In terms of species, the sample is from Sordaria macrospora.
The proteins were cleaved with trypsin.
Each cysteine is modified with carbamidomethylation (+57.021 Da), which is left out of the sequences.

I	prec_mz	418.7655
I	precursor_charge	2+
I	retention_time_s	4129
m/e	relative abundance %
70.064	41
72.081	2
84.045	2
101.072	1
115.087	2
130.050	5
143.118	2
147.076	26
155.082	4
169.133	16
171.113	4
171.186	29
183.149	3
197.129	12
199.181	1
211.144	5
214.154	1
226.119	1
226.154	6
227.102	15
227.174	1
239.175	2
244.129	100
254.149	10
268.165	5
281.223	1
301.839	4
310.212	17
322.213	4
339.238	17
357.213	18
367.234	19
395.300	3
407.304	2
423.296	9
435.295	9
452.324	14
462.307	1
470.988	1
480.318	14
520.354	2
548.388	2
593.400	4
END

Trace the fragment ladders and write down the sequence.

Precursor: m/z 418.7655; charge: 2+; neutral mass: 835.516 Da.

y ions in order from the C-terminus, measured from water plus a proton (19.018):
y1 147.076: +128.058 = Q
y2 244.129: +97.053 = P
y3 357.213: +113.084 = L/I
Step from the last y ion to MH+: 479.31 = a stretch that the mass alone does not identify

b-ion ladder, read starting at the N-terminus, from a single proton (1.007):
b2 171.113: +170.106 = a gap that may be A + V, or G + L/I (this step gives no order)
b3 268.165: +97.052 = P
b4 367.234: +99.069 = V
b5 480.318: +113.084 = L/I
b6 593.400: +113.082 = L/I
MH+ - H2O - last b ion: 225.11 = a gap that may be P + Q (this step gives no order)

Result: {170.106}PVLLPQ, incomplete where a mass is shown. Read L as L or I.

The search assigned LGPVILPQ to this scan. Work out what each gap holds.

LG weighs 170.106, for the gap of 170.106.
Its calculated mass is 835.517 Da, and the precursor gives 835.516.

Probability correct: 99%
Fragment assignments:
y1 +Q	147.076
y2 +P	244.129
y3 +L	357.213
b2 +LG	171.113
b3 +P	268.165
b4 +V	367.234
b5 +I	480.318
b6 +L	593.400
y1-NH3	130.050
y2-H2O	226.119
y2-NH3	227.102
b5-H2O	462.307
a2	143.118
a4	339.238
a5	452.324
int. GP	155.082
int. PV-CO	169.133
int. LP-CO	183.149
int. PV	197.129
int. IL-CO	199.181
int. LP	211.144
int. IL	227.174
int. GPV	254.149
int. PVI	310.212
int. PVIL	423.296
immonium P	70.064
immonium V	72.081
immonium Q-NH3	84.045
immonium Q	101.072